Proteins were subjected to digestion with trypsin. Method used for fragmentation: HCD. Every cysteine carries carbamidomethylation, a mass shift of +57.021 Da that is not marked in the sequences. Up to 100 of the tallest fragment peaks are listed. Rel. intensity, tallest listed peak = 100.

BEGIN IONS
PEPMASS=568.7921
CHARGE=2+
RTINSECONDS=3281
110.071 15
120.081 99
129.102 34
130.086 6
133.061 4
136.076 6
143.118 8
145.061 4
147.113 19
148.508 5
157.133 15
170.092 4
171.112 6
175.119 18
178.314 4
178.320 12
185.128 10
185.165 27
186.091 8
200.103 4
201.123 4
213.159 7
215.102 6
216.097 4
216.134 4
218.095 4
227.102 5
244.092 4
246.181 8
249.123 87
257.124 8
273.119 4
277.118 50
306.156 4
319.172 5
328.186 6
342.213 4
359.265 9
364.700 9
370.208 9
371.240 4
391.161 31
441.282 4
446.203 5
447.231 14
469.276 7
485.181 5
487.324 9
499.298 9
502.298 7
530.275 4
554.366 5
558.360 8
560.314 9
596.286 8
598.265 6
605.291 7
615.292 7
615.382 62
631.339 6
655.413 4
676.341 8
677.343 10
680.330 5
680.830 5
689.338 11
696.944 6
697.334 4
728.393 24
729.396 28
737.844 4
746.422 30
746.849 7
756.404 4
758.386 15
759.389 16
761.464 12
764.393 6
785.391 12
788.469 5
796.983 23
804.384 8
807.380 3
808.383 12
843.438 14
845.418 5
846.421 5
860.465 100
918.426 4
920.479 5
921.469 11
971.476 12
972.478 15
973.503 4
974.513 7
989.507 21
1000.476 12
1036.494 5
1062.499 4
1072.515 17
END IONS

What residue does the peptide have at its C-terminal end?
Lysine [K].

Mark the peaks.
{"120.081": "imm(F)", "129.102": "y1-H2O+", "130.086": "y1-NH3+", "147.113": "y1+", "185.165": "int LV-CO", "200.103": "int AQ", "213.159": "int LV", "216.097": "int EN-CO", "244.092": "int EN", "246.181": "y2+", "249.123": "a2+", "257.124": "int GAQ", "277.118": "b2+", "359.265": "y3+", "370.208": "int GAQL", "391.161": "b3+", "487.324": "y4+", "558.360": "y5+", "615.382": "y6+", "729.396": "y7-NH3+", "746.422": "y7+", "843.438": "y8-NH3+", "860.465": "y8+", "989.507": "y9+"}

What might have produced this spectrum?
FENMGAQLVK (confidence 0.99)